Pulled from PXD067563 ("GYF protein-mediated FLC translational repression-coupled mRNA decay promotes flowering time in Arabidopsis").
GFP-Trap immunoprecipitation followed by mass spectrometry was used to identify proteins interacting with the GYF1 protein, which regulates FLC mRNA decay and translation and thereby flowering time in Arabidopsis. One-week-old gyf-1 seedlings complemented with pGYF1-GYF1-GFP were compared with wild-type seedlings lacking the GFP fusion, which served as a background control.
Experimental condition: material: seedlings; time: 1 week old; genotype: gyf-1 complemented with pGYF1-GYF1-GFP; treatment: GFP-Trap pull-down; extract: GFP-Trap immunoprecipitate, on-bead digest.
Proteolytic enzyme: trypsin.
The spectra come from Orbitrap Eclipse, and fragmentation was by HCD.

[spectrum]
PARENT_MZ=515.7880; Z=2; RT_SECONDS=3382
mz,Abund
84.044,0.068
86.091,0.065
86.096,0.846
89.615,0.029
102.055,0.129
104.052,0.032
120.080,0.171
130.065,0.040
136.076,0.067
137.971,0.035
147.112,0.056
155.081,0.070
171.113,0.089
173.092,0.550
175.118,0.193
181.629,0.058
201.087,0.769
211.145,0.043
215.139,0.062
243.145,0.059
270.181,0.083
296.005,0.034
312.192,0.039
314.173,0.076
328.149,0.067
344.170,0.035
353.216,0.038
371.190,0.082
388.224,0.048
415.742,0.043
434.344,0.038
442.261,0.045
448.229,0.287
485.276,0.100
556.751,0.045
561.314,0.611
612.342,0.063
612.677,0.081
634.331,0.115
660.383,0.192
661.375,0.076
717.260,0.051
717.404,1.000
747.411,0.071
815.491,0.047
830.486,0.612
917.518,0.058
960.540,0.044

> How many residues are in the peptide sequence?
The peptide has 9 residues.

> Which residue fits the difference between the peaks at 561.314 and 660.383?
The residue mass of valine (V) is 99.068, which matches the gap of 99.069.

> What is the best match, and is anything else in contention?
AELGVLSWR - 99%

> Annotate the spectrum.
84.044 imm E-H2O; 86.096 imm L/I; 102.055 imm E; 171.113 internal LG; 173.092 a2; 175.118 y1; 201.087 b2; 270.181 internal LGV; 314.173 b3; 344.170 y2-NH3; 371.190 b4; 415.742 y7²⁺; 448.229 y3; 561.314 y4; 660.383 y5; 717.404 y6; 830.486 y7

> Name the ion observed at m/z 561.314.
Ion: y4. m/z: 561.314. Corresponds to the last 4 residues (LSWR), charge 1+.

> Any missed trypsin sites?
No.

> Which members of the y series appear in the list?
y1, y3, y4, y5, y6 and y7.